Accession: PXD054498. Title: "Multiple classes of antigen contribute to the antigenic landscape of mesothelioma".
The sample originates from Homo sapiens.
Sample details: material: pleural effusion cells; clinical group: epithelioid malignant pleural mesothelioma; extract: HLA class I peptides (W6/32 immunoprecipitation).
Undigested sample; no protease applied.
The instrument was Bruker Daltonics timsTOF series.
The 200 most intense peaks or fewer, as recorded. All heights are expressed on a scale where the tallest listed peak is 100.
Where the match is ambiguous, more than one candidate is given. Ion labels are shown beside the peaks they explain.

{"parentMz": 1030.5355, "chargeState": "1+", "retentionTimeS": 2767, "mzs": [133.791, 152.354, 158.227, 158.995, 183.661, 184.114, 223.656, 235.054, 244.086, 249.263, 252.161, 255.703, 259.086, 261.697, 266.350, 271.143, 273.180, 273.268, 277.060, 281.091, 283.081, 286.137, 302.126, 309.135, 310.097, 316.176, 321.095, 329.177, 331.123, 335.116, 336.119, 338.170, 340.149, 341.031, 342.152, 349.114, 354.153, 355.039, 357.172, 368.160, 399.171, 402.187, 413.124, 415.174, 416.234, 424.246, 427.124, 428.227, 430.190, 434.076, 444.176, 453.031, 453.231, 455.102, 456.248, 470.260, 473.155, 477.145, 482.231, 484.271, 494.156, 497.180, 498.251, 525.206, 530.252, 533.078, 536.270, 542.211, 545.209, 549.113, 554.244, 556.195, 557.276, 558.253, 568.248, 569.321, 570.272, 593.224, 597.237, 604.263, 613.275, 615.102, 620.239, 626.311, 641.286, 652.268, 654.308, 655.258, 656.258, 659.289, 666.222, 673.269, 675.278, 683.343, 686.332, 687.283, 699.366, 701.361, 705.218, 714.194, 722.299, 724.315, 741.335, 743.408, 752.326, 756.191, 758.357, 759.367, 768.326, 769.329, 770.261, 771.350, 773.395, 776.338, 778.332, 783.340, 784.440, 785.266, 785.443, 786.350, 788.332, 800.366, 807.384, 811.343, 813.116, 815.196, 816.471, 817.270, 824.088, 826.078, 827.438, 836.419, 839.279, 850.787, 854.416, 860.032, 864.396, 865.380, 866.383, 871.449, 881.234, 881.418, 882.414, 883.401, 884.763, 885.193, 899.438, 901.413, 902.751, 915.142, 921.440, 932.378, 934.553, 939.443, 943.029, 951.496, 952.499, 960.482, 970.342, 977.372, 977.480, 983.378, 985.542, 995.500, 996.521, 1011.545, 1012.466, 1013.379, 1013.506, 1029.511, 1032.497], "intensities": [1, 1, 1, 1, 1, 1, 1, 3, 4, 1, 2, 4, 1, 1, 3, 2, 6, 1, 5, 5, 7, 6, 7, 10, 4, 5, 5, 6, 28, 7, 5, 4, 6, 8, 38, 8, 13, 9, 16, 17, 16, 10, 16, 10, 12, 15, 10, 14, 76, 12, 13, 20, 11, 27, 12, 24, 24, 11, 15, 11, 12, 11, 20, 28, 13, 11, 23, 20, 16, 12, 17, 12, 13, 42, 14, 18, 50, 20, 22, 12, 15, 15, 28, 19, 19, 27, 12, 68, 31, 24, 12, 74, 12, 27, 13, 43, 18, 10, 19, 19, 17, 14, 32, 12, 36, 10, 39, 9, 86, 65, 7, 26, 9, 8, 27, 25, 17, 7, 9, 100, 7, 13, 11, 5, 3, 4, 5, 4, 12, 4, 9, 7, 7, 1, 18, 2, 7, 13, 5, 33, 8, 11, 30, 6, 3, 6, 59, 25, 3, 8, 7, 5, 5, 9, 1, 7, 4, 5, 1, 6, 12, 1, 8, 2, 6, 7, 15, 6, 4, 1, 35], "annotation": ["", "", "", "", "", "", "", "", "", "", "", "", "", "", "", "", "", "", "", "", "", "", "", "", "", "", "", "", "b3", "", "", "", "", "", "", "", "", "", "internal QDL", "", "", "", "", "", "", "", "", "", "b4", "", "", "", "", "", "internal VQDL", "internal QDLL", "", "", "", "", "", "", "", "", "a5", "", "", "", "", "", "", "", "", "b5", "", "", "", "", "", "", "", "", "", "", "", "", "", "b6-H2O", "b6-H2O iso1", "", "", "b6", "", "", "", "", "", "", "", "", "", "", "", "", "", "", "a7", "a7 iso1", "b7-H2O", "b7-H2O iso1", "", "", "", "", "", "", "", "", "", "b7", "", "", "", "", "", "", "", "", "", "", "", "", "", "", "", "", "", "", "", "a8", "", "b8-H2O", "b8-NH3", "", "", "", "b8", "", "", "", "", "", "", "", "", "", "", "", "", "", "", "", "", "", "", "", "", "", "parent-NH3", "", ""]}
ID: SENVQDLLL
Reliability: 99%
Mass error: -5.8 ppm | Bonds covered: 6 of 8 | Precursor neutral mass: 1029.528 Da